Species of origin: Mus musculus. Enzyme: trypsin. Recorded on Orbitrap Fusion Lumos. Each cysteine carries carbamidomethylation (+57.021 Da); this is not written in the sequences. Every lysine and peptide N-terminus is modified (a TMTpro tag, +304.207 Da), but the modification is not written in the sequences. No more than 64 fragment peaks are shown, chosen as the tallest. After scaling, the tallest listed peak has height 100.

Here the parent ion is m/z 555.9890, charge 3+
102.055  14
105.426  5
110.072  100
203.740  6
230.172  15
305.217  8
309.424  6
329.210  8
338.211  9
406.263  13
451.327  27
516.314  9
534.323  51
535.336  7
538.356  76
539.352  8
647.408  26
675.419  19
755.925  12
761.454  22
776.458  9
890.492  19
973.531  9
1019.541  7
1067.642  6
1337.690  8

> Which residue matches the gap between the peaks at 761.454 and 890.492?
The observed gap, 129.038, agrees with the residue mass of glutamate (E), 129.043.

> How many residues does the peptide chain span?
The peptide has 9 residues.

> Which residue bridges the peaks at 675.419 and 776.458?
For a gap of 101.039, the match is threonine (T), with residue mass 101.048.

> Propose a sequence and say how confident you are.
TQLNETHSK
Conf.: 99%
Also possible: none close

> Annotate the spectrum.
y(1) +K = 451.327 | y(2) +S = 538.356 | y(3) +H = 675.419 | y(3)++ = 338.211 | y(4) +T = 776.458 | y(6) +NE = 1019.541 | b(1) +T = 406.263 | b(2) +Q = 534.323 | b(3) +L = 647.408 | b(4) +N = 761.454 | b(5) +E = 890.492 | y(3)-H2O++ = 329.210 | b(2)-H2O = 516.314 | b(6)-H2O = 973.531 | imm(E) = 102.055 | imm(H) = 110.072 | cleaved tag = 305.217